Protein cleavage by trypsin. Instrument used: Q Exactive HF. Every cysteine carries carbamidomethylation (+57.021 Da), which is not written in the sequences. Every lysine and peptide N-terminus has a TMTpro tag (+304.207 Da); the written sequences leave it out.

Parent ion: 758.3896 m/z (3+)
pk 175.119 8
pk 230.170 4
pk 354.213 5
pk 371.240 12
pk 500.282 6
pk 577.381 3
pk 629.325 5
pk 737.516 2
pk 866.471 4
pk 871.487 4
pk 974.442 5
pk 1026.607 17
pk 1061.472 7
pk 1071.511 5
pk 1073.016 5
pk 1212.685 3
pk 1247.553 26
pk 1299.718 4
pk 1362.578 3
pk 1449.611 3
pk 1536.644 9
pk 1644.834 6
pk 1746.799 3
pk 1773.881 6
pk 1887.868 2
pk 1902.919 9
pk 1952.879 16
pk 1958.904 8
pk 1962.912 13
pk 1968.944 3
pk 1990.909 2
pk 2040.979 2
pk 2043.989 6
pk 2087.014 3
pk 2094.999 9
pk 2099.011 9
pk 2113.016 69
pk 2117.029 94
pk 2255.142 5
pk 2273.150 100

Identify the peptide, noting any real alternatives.
1) KSSDWSSEEEEPVR (0.99)

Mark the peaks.
  175.119 y1
  371.240 y3
  500.282 y4
  629.325 y5
  974.442 y8
  1061.472 y9
  1247.553 y10
  1362.578 y11
  1449.611 y12
  1536.644 y13
  737.516 b1
  1026.607 b4
  1212.685 b5
  1299.718 b6
  1644.834 b9
  1773.881 b10
  1902.919 b11
  354.213 y3-NH3
  2273.150 p

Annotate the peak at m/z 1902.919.
m/z 1902.919 is due to b11, that is, the first 11 residues (KSSDWSSEEEE), charge 1+.

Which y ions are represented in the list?
y1, y3, y4, y5, y8, y9, y10, y11, y12 and y13.

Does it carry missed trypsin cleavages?
Yes, 1: after K1.